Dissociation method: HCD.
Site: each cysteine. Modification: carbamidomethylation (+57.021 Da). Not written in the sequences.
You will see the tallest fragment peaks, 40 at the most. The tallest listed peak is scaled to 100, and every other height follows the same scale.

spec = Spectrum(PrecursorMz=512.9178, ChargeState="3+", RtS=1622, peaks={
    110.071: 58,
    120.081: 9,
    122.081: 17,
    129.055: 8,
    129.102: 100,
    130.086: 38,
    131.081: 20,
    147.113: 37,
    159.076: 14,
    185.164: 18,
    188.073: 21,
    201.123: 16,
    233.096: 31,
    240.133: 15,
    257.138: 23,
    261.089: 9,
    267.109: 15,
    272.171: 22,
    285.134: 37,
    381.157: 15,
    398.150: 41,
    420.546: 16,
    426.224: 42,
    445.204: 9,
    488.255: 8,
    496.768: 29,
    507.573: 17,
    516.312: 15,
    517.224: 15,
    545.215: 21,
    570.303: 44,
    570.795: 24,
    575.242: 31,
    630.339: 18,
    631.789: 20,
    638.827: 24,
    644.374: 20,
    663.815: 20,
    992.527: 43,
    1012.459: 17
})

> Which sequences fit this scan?
#1 MEHFPNHQQLQK [0.99]

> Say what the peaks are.
110.07: immonium H; 120.08: immonium F; 129.10: y1-H2O; 130.09: y1-NH3; 147.11: y1; 233.10: a2; 257.14: int. HF-CO; 261.09: b2; 267.11: int. EH; 285.13: int. HF; 398.15: b3; 426.22: y10+++; 488.26: y8-NH3++; 496.77: y8++; 516.31: y4; 517.22: a4; 545.22: b4; 570.30: y9++; 575.24: b9++; 631.79: b10++; 638.83: y10++; 644.37: y5; 992.53: y8